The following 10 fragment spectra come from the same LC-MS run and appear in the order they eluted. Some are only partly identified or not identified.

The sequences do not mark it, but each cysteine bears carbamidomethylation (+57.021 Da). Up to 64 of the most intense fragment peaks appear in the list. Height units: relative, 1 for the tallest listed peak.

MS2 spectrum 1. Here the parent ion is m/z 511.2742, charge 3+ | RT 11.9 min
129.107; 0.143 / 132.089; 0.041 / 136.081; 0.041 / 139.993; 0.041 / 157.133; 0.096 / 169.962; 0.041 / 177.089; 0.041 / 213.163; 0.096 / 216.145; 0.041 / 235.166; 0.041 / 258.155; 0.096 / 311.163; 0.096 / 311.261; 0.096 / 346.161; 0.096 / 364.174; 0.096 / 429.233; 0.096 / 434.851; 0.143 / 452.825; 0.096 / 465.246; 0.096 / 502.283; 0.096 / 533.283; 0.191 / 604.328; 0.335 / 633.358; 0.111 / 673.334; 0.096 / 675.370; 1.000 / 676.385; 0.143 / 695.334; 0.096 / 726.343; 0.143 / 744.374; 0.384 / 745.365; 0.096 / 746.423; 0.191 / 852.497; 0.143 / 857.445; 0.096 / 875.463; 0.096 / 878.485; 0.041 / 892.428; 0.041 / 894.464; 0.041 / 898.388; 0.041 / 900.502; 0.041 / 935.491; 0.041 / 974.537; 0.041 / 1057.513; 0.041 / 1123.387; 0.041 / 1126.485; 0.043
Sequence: GKTNSANAIAASVEAK [good]
Modifications: none | Precursor error: +0.4 ppm | Explained intensity: 47%
Peak assignments:
533.283	y5
604.328	y6 +A
675.370	y7 +A
673.334	b7
744.374	b8 +A
857.445	b9 +I
429.233	b9++
726.343	b8-H2O
364.174	b8-NH3++

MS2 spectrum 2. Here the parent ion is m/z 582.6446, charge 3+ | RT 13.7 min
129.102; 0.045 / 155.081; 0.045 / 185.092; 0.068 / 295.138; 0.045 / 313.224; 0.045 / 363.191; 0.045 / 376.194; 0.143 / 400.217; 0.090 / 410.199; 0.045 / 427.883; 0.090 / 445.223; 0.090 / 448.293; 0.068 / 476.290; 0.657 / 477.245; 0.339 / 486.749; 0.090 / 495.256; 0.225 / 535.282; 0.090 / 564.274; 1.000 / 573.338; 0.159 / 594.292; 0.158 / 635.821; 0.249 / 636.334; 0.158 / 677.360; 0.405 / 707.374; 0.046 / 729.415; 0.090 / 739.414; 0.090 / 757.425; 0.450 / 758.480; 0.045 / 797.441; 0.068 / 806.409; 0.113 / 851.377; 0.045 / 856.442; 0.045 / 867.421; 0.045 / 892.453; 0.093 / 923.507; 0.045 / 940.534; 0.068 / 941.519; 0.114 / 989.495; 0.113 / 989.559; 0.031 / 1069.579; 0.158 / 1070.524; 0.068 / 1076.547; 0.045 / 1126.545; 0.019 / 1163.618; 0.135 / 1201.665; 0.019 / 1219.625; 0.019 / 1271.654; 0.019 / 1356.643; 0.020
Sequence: KAIYPPSPSQISTSNR [firm]
Modifications: none | Precursor error: +0.7 ppm | Explained intensity: 76%
Peak assignments:
376.194	y3 +SNR
477.245	y4 +T
564.274	y5 +S
677.360	y6 +I
892.453	y8 +SQ
989.495	y9 +P
495.256	y9++
1076.547	y10 +S
635.821	y12++ +PP
313.224	b3 +KAI
476.290	b4 +Y
573.338	b5 +P
757.425	b7 +PS
941.519	b9 +PS
1069.579	b10 +Q
535.282	b10++
486.749	y9-NH3++
739.414	b7-H2O
923.507	b9-H2O
448.293	a4
185.092	internal-PS
594.292	internal-PPSPSQ

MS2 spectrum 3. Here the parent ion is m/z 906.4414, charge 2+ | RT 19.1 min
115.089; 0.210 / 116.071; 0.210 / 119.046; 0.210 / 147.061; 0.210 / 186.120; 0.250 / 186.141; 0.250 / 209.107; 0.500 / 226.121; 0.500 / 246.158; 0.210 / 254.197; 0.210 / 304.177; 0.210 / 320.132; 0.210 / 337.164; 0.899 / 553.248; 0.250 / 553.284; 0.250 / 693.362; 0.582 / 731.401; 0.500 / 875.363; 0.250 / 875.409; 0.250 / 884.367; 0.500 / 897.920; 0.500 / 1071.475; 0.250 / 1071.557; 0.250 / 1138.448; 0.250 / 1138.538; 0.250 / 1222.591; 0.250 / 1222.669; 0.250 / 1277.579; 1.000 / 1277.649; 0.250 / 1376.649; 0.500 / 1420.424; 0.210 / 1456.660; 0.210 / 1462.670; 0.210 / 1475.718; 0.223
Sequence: AHQVVEDGYEFFSKR [good]
Modifications: none | Precursor error: +2.4 ppm | Explained intensity: 30%
Peak assignments:
1277.579	y10
1376.649	y11 +V
1475.718	y12 +V
337.164	b3 +AHQ
320.132	b3-NH3
897.920	p-NH3++

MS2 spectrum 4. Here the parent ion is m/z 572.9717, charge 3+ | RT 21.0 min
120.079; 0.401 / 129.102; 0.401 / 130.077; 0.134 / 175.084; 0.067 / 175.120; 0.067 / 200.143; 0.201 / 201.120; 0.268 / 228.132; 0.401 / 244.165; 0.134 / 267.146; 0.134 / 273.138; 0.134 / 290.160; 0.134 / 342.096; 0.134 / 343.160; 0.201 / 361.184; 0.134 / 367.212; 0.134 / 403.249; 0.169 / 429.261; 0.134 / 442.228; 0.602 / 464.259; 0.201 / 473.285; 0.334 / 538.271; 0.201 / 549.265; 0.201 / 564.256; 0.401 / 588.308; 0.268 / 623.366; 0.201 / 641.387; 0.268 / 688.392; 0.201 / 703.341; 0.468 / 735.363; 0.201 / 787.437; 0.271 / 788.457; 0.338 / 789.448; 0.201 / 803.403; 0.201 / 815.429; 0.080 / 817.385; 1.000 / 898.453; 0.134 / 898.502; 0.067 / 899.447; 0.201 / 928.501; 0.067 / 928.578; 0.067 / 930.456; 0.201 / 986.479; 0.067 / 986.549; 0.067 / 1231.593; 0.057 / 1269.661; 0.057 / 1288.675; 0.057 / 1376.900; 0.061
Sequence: AKNLVNFINDDAQVR [firm]
Modifications: none | Precursor error: -1.3 ppm | Explained intensity: 34%
Peak assignments:
175.120	y1 +R
473.285	y4 +AQV
588.308	y5 +D
703.341	y6 +D
817.385	y7 +N
930.456	y8 +I
200.143	b2 +AK
787.437	b7
343.160	internal-IND
120.079	immonium F

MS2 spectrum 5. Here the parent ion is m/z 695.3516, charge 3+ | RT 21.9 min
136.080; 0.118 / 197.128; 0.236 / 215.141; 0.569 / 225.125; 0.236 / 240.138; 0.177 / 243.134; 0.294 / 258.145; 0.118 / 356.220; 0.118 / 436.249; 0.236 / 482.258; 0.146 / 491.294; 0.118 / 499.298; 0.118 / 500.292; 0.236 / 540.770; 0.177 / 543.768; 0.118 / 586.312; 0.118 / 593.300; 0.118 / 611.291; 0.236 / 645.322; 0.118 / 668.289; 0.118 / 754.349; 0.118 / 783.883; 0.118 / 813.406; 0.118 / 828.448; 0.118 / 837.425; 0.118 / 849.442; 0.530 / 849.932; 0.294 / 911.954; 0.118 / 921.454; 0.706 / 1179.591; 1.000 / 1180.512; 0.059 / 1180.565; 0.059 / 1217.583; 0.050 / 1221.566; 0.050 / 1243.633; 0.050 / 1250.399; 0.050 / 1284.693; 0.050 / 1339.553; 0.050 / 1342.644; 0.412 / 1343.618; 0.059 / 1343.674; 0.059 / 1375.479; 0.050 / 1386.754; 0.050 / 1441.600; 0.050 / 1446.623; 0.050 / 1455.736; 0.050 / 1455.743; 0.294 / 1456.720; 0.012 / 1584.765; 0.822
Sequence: ELGSIEIYPQSLSHSPNGR [good]
Modifications: none | Precursor error: -0.2 ppm | Explained intensity: 58%
Peak assignments:
754.349	y7
1179.591	y11
1342.644	y12 +Y
1455.736	y13 +I
1584.765	y14 +E
849.442	y15++ +I
921.454	y17++ +GS
243.134	b2 +EL
1217.583	b11
783.883	y14-H2O++
225.125	b2-H2O
482.258	b5-H2O
611.291	b6-H2O
215.141	a2
258.145	internal-LGS

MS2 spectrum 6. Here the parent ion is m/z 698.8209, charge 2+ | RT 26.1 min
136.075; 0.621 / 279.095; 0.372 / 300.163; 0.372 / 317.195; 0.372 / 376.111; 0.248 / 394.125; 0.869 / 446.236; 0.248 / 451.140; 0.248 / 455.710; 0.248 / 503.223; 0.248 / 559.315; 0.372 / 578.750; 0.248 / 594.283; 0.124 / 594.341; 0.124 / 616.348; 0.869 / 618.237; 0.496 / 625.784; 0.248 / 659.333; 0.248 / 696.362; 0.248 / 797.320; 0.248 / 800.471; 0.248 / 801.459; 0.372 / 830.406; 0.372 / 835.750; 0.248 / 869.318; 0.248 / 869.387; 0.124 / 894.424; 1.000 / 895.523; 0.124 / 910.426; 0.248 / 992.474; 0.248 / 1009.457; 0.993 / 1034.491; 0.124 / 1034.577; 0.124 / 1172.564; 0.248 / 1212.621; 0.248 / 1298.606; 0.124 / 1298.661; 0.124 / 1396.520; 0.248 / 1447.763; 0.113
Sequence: [Gln->pyro-Glu]-QIYDDYGLEAAR [firm]
Modifications: cyclisation to pyroglutamate on the N-terminus | Precursor error: -2.4 ppm | Explained intensity: 54%
Peak assignments:
317.195	y3 +AAR
446.236	y4 +E
559.315	y5 +L
616.348	y6 +G
894.424	y8 +DY
1009.457	y9 +D
503.223	b4
618.237	b5 +D
300.163	y3-NH3
279.095	internal-YD
394.125	internal-YDD
136.075	immonium Y

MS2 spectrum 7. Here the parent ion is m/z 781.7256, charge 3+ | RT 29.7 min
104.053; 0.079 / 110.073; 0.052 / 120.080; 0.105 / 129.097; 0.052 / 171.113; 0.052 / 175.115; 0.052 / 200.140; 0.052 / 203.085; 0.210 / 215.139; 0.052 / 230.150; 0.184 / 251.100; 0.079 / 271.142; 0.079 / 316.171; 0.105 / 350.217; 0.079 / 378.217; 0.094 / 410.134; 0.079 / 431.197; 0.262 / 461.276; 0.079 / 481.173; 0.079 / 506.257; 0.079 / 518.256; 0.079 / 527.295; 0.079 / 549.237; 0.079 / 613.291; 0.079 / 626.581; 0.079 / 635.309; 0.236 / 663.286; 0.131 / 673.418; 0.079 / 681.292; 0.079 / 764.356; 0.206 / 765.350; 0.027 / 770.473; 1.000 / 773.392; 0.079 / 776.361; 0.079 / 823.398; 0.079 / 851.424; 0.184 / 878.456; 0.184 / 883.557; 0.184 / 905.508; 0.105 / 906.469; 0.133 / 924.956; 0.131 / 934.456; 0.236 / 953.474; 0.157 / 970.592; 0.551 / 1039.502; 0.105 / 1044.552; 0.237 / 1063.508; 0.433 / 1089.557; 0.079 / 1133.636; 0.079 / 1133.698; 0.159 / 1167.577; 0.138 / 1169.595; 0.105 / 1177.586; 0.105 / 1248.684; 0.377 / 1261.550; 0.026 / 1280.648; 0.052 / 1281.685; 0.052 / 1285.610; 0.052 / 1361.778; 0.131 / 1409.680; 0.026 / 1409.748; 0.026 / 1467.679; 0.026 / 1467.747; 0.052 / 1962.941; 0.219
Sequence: LVHIPGSGDYQLEGIETMVER [good]
Modifications: none | Precursor error: -1.1 ppm | Explained intensity: 20%
Peak assignments:
175.115	y1 +R
635.309	y5
764.356	y6 +E
934.456	y8 +GI
1063.508	y9 +E
1467.679	y12 +YQL
350.217	b3 +LVH
1039.502	b10
1167.577	b11 +Q
1280.648	b12 +L
1409.680	b13 +E
104.053	immonium M
110.073	immonium H

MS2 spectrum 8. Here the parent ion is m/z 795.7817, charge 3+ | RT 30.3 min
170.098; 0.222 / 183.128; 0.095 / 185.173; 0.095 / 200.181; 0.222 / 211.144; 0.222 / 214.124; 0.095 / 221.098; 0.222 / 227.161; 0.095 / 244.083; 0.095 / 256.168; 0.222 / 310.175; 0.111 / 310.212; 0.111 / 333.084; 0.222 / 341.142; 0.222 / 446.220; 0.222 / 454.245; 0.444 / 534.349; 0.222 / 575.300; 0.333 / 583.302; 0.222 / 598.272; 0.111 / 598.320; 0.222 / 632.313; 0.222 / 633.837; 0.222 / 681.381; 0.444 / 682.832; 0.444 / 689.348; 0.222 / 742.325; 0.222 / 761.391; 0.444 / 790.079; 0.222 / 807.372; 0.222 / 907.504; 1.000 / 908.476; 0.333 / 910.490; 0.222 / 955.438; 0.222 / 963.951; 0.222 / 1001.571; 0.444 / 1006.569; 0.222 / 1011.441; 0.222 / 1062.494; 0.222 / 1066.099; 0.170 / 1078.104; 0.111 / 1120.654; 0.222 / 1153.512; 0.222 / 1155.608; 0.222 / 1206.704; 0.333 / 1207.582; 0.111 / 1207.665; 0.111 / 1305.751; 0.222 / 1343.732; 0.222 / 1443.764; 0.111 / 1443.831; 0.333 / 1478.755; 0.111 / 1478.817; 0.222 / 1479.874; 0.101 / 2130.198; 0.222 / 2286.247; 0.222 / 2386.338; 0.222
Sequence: VGVENFALIHVSLVPVIHGEQK [good]
Modifications: none | Precursor error: +0.7 ppm | Explained intensity: 29%
Peak assignments:
907.504	y8
454.245	y8++
1006.569	y9 +V
1206.704	y11 +SL
1305.751	y12 +V
2130.198	y19
2286.247	y21 +GV
256.168	b3 +VGV
633.837	b12++
1478.817	b14 +LV
681.381	b13-H2O++
310.212	internal-LVP

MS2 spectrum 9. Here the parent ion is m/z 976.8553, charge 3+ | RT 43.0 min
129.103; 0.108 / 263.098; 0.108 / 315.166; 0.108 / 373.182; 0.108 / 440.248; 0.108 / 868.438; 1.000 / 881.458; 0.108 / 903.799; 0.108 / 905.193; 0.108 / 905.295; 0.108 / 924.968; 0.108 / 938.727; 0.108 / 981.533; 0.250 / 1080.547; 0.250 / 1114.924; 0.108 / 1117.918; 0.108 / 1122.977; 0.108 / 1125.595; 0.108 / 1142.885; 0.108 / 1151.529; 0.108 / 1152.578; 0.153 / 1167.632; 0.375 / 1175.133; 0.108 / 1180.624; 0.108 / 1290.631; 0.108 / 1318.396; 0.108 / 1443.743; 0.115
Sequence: ISNILDKPTESVFGFISVLPGAFSAYR [tentative]
Peak assignments:
868.438	y8
981.533	y9 +L
1167.632	y11 +SV
315.166	b3 +ISN
881.458	b16++
1180.624	b11-H2O

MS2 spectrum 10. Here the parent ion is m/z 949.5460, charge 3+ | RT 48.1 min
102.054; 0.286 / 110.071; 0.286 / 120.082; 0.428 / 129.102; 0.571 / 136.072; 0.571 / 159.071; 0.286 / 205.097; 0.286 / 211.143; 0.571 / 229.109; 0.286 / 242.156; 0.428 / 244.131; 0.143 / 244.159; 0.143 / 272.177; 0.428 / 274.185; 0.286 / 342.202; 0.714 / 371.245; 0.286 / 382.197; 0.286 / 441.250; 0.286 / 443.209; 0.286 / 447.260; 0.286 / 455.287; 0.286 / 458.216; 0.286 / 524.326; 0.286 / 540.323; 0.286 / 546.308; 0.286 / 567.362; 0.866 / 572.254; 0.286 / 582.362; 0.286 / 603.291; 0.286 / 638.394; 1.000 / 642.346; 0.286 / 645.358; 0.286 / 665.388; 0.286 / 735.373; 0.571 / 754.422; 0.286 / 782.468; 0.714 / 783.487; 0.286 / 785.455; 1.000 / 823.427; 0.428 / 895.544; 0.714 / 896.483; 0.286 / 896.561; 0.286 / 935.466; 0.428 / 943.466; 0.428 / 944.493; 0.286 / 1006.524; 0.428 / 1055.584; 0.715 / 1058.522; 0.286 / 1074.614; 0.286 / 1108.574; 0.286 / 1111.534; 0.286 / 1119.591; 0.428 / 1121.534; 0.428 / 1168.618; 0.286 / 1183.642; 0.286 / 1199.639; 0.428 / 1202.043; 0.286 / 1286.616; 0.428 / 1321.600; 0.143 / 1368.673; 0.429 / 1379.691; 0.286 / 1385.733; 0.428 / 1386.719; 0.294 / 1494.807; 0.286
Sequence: DLLLLDVIPLSLGVAMQGNVFAPVVPR [good]
Modifications: none | Precursor error: +0.8 ppm | Explained intensity: 33%
Peak assignments:
272.177	y2 +PR
371.245	y3 +V
567.362	y5 +PV
638.394	y6 +A
785.455	y7 +F
1055.584	y10 +GNV
1183.642	y11 +Q
1385.733	y13 +AM
342.202	b3 +DLL
455.287	b4 +L
782.468	b7 +LDV
895.544	b8 +I
665.388	b6-H2O
120.082	immonium F

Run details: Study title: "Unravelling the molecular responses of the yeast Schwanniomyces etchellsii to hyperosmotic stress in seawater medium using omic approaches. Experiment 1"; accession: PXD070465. Conditions of this sample: organism: Schwanniomyces etchellsii; strain: CECT 11406; material: yeast cells. Protein cleavage by trypsin. Mass spectrometer used: TripleTOF 6600+.